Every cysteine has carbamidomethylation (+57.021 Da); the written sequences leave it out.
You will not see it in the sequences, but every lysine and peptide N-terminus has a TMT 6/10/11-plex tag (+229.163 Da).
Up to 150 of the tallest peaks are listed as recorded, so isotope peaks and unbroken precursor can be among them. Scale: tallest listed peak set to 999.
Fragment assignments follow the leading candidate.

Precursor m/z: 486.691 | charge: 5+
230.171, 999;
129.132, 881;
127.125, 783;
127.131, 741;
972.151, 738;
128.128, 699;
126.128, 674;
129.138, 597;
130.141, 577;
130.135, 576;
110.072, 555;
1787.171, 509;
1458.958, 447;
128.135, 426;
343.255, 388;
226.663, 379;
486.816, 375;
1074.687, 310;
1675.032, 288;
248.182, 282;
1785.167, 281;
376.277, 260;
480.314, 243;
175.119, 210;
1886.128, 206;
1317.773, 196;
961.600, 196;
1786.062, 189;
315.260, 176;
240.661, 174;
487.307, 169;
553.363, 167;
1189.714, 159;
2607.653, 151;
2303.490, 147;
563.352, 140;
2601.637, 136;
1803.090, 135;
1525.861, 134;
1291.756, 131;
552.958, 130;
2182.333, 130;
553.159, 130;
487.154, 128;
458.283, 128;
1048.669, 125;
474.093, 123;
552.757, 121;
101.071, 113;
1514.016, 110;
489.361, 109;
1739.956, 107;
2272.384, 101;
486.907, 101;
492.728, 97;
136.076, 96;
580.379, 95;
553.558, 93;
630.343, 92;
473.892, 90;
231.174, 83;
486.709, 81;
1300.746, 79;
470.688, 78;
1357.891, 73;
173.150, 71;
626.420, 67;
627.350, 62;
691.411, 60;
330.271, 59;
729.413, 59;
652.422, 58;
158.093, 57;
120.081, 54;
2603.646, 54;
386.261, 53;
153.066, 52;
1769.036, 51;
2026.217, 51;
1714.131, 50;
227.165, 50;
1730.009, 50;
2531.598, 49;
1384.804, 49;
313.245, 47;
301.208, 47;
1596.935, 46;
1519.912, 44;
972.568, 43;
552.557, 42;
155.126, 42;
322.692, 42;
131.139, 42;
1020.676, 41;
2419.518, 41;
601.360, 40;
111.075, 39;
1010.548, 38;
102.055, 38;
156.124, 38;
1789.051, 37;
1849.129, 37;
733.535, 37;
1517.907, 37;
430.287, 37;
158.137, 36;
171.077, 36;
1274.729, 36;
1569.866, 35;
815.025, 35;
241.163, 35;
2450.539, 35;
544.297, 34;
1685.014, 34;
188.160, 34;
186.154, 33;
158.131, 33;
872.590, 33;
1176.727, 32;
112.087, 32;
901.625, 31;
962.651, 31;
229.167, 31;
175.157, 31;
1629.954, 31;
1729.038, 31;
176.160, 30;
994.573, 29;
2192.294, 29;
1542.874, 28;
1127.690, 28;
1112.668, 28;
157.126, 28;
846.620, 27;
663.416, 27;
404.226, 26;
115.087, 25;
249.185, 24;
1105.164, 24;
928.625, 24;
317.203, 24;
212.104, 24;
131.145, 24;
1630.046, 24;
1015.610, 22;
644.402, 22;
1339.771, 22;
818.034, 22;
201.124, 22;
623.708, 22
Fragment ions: 230.171 tag ion, 129.132 tag reporter, 127.125 tag reporter, 127.131 tag reporter, 128.128 tag reporter, 126.128 tag reporter, 129.138 tag reporter, 130.141 tag reporter, 130.135 tag reporter, 110.072 imm(H), 128.135 tag reporter, 343.255 b1+, 1074.687 y7+, 1675.032 y10+, 480.314 b2+, 175.119 y1+, 1886.128 y12-CH4SO+, 1317.773 y9+, 961.600 y6+, 1786.062 y11-NH3+, 315.260 a1+, 240.661 b2++, 1189.714 y8+, 563.352 b3-CH4SO+, 1803.090 y11+, 1291.756 b7-CH4SO+, 1048.669 b5-CH4SO+, 474.093 precursor-CH4SO^5 isotope, 101.071 imm(Q), 473.892 precursor-CH4SO^5, 231.174 tag ion isotope, 1300.746 y9-NH3+, 627.350 b3+, 691.411 b4-CH4SO+, 729.413 int. QKQD, 158.093 y1-NH3+, 2026.217 b11+, 131.139 tag reporter, 111.075 imm(H) isotope, 1849.129 b10-CH4SO+, 241.163 b2++ isotope, 1176.727 b6-CH4SO+, 112.087 imm(R-NH3), 1112.668 b5+, 404.226 y3+, 131.145 tag reporter
Possible peptides:
- IHM[Oxidation]QKQDLSKLQTR [confident, 99%]
Mods: oxidation on M3
Calculated monoisotopic mass: 2428.4193 Da
Share of listed intensity explained: 57%
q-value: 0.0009
Species: Homo sapiens
Order not fixed by the main ion series: S9-L11, Q12-T13

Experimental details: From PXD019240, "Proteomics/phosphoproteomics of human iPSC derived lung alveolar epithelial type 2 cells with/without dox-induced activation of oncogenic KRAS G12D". Organism: Homo sapiens. The sample: strain: iPSC line with NKX2-1 GFP and SFTPC tdTomato reporters; material: iPSC-derived alveolar epithelial type 2 cells; genotype: doxycycline-inducible KRAS G12D in AAVS1; extract: whole proteome; tmt mix: doxycycline vs vehicle. Cleavage enzyme: trypsin. Analysis was carried out on Q Exactive HF-X. Fragment peaks have been charge-reduced to 1+ wherever their charge could be determined.